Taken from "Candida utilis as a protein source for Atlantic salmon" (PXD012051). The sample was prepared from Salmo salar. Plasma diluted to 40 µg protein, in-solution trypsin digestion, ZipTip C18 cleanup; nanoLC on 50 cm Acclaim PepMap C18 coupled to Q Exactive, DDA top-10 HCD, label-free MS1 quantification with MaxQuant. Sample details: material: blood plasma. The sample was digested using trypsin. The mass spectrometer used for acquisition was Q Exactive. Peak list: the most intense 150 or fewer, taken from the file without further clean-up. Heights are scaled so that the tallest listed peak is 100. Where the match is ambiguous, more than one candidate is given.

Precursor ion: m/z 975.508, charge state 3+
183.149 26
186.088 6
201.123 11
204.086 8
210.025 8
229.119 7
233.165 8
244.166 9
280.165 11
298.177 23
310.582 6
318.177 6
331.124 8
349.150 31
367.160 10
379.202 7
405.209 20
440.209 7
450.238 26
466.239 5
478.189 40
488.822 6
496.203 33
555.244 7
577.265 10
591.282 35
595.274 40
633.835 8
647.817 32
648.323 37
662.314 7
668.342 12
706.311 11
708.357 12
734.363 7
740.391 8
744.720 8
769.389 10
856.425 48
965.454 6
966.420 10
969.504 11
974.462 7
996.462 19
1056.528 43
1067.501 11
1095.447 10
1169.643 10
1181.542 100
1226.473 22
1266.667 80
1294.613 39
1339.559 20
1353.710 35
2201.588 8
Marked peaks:
  201.123 internal LS
  280.165 internal LSP-H2O
  298.177 internal LSP
  331.124 internal SQD
  379.202 y3
  440.209 b4-NH3
  450.238 y4
  555.244 b5-NH3
  591.282 b11-NH3 2+
  633.835 y12 2+
  647.817 b12-NH3 2+
  648.323 b12-NH3 2+ M+1
  668.342 y6
  769.389 y7
  856.425 y8
  969.504 y9
  996.462 b9-NH3
  1056.528 y10
  1067.501 b10-NH3
  1169.643 y11
  1181.542 b11-NH3
  1266.667 y12
  1294.613 b12-NH3
  1353.710 y13
Likeliest peptide: QLSQDKPSEANIFLSPISISTAFAMTK, 90%
Mods: none
Molecular formula: C130H210N32O42S
Matched intensity: 60%
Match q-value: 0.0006
Protein match: Antithrombin-III (LOC106613587, A0A1S3T4H3)
Protein positions: 84-110
Taxon: Salmo salar
Measured neutral mass: 2923.502 Da
Residues the ladder does not order: Q1-L14, A22-F23, M25-K27
Another precursor seems to contribute: QGPTEVLMEMEDWSGNK [z=2] - b2 186.088, y3 318.177, y4 405.209, y6 706.311, y10 1226.473, y11 1339.559